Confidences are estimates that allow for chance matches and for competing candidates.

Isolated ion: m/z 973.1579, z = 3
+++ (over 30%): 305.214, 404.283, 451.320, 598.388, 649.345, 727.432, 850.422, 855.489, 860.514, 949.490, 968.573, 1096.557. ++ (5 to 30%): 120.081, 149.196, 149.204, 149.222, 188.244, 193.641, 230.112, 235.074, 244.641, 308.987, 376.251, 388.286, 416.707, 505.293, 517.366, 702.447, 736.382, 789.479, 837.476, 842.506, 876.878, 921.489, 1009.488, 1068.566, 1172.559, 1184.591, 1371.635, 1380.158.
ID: [TMTpro]-AEGSSNVFSM[Oxidation]FDQTQIQEFK[TMTpro]
Posterior probability: 0.99
Modifications: a TMTpro tag on the N-terminus, oxidation on M10 and a TMTpro tag on K20; Elemental formula: C116[13C]14H199N27[15N]4O42S; Theoretical neutral mass: 2916.4461 Da; Precursor error: +2.0 ppm; Intensity explained: 66%; Bonds covered: 12 of 19; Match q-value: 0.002; Protein's organism: Mus musculus; Precursor neutral mass: 2916.452 Da; Termini: one end was not made by the enzyme
Assigned peaks:
120.081  imm. F
230.112  int QT
235.074  int SM[Oxidation]
305.214  tag ion
376.251  b1
451.320  y1
505.293  b2
598.388  y2
649.345  b4
727.432  y3
736.382  b5
837.476  y4-18
850.422  b6
855.489  y4
949.490  b7
968.573  y5
1068.566  a8
1096.557  b8

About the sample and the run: Taxon: Mus musculus. Experimental condition: strain: C57BL/6J; genotype: wild type; mixed in run: ages 6, 15, 24 and 30 months. The proteins underwent trypsin digestion. The data come from Orbitrap Fusion Lumos.